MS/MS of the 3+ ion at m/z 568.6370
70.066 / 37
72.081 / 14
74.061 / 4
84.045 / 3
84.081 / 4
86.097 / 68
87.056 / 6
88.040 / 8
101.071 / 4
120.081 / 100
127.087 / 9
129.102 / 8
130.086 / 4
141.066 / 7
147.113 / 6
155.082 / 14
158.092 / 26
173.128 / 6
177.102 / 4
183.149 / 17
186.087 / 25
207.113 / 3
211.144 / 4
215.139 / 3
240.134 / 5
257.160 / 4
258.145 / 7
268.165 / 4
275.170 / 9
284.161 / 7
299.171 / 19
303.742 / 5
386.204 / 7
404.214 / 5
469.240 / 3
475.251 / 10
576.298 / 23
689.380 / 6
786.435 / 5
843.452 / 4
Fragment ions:
| m/z | ion |
|---|---|
| 70.07 | imm P |
| 74.06 | y1(2+) |
| 84.05 | imm E-18 |
| 84.08 | imm K-17 |
| 86.10 | imm L/I |
| 87.06 | a1 |
| 101.07 | imm Q |
| 120.08 | imm F |
| 127.09 | internal-GP-28 |
| 129.10 | y1-18 |
| 130.09 | y1-17 |
| 147.11 | y1 |
| 155.08 | internal-GP |
| 158.09 | a2 |
| 183.15 | internal-PI-28 |
| 186.09 | b2 |
| 211.14 | internal-PI |
| 215.14 | internal-IT |
| 257.16 | y2-18 |
| 258.15 | y2-17 |
| 268.17 | internal-GPI |
| 275.17 | y2 |
| 299.17 | b3 |
| 386.20 | y3-18 |
| 404.21 | y3 |
| 469.24 | b5-18 |
| 475.25 | y4 |
| 576.30 | y5 |
| 689.38 | y6 |
| 786.44 | y7 |
| 843.45 | y8 |
Top hit: NAITSLGGFGPITAEQK - near certain
Chemical formula: C75H122N20O25
Share of listed intensity explained: 88%
Backbone bonds with an ion: 10 of 16
Source protein: DUF1542 domain-containing protein (FTRO_0010680, A0A3F3GW66)

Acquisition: Sample: Fructobacillus tropaeoli. Sample conditions: strain: CRL 2034; material: cell-free extract; medium: MRSf; time: 24 h growth; extract: size-exclusion chromatography selenium peak fraction, trypsin digest. The peptides come from proteins digested with trypsin. Fragment spectra were generated by HCD and measured on Q Exactive HF.